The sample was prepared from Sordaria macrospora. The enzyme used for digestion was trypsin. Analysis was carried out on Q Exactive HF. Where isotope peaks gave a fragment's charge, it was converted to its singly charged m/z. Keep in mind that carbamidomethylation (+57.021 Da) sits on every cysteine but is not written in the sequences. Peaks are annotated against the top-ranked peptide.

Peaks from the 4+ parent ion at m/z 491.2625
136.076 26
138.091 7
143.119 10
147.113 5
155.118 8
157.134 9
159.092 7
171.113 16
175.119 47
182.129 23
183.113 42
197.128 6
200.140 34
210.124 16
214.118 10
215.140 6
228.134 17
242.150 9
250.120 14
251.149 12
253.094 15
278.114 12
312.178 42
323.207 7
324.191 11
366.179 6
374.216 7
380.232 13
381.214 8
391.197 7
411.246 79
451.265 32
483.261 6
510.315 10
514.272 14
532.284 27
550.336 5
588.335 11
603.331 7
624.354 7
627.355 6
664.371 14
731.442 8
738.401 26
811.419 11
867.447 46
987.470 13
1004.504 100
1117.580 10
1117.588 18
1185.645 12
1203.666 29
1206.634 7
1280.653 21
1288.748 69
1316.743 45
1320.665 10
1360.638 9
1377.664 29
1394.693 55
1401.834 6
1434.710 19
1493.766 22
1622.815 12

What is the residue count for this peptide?
The peptide is 17 residues long.

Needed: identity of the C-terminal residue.
Arginine (R).

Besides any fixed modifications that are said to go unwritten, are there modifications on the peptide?
Nope.

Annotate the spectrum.
175.119 is y1 | 312.178 is y2 | 411.246 is y3 | 510.315 is y4 | 624.354 is y5 | 738.401 is y6 | 867.447 is y7 | 1004.504 is y8 | 1117.588 is y9 | 1280.653 is y10 | 1394.693 is y11 | 1493.766 is y12 | 811.419 is y14(2+) | 228.134 is b2 | 987.470 is y8-17 | 1377.664 is y11-17 | 210.124 is b2-18 | 323.207 is b3-18 | 324.191 is b3-17 | 380.232 is b4-18 | 381.214 is b4-17 | 451.265 is b5-18 | 550.336 is b6-18 | 1206.634 is b11-18 | 1320.665 is b12-18 | 1434.710 is b13-18 | 200.140 is a2 | 143.119 is internal LG-28 | 171.113 is internal LG | 214.118 is internal VN | 242.150 is internal LGA | 250.120 is internal NY-28 | 251.149 is internal LH | 278.114 is internal NY | 391.197 is internal NYL | 136.076 is imm(Y)

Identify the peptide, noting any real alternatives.
- QVLGAVNYLHENNVVHR (almost certain, 99%)

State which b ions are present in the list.
b2.